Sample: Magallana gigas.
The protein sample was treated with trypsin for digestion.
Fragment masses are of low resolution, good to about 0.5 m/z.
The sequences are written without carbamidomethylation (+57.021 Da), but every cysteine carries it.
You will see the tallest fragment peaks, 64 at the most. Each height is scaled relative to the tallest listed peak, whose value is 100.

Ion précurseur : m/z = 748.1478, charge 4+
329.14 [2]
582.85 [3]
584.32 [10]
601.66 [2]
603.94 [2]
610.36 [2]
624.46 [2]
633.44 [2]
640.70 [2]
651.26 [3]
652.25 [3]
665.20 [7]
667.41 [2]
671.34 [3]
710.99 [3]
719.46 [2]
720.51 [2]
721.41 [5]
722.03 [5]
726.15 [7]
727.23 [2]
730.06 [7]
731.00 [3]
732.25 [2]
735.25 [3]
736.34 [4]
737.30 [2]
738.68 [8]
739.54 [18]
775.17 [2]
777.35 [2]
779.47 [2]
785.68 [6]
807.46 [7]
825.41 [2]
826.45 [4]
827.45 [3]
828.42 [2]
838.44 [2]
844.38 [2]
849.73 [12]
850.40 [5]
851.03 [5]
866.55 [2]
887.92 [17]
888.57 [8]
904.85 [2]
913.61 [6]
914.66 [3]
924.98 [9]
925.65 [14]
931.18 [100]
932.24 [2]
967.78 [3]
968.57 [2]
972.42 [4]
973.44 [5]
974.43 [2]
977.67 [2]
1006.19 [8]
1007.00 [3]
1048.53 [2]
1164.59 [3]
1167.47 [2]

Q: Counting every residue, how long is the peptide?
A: 26 amino acid residues.

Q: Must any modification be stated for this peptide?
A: No, there is none to report.

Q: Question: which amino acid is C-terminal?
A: Arginine, written R.

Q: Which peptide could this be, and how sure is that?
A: AQELEAHSLGQQQQISLLQNEIDKLR
Posterior probability: 99%

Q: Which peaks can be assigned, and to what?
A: 582.85: b11(2+), 710.99: b13(2+), 785.68: y13(2+), 849.73: y14(2+), 887.92: y23(3+), 913.61: y15(2+), 924.98: y24-H2O(3+), 931.18: y24(3+) or b17(2+), 1006.19: y17(2+), 1164.59: b11

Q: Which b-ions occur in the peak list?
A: b11 and b13.

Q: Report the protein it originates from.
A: Protein CASP (A0A8W8K683), residues 521 to 546 (not unique: other genes encoding it, 8).